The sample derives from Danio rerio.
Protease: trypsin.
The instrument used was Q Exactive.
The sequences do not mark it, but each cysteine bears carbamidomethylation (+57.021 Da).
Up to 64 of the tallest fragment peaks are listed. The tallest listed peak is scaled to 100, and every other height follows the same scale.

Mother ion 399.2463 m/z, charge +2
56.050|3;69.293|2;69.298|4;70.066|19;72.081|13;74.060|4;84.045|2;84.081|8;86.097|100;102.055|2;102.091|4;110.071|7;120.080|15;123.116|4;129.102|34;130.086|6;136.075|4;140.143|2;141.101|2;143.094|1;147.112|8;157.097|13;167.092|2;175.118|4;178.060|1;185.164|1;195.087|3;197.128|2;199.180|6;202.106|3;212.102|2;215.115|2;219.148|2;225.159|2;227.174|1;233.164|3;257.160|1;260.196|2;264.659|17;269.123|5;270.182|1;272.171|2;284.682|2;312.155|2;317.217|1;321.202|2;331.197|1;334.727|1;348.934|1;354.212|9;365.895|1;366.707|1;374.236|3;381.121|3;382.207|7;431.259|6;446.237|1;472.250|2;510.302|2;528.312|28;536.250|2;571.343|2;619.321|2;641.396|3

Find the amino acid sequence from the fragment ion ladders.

Precursor m/z 399.2463 at 2+ works out to 796.478 Da neutral mass.

y ladder (C-terminus first), start = water + proton (19.018):
y1 147.112: +128.094 = K
y2 260.196: +113.084 = L/I
y3 317.217: +57.021 = G
y4 374.236: +57.019 = G
y5 431.259: +57.023 = G
y6 528.312: +97.053 = P
y7 641.396: +113.084 = L/I
What is left from the last y ion to MH+: 156.09 = a gap that could be R, or G + V

b ladder, read from the N-terminal end, beginning with a proton (1.007):
b 157.097: +156.090 = a gap that could be R, or G + V
b 270.182: +113.085 = L/I

These steps get as far as [gap 156.090]LPGGGLK, leaving the gaps open. Each L may be isoleucine.

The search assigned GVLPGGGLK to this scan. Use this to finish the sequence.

156.090 = GV (calculated 156.090)
Calculated mass 796.481 Da; observed 796.478 Da.

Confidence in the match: 99%
Explained peaks: 70.066 P immonium, 72.081 V immonium, 84.081 K-NH3 immonium, 86.097 L/I immonium, 129.102 a2, 130.086 y1-NH3, 147.112 y1, 157.097 b2, 212.102 internal-PGG, 260.196 y2, 264.659 y6^2, 269.123 internal-PGGG, 270.182 b3, 317.217 y3, 321.202 y7^2, 374.236 y4, 382.207 internal-PGGGL, 431.259 y5, 528.312 y6, 641.396 y7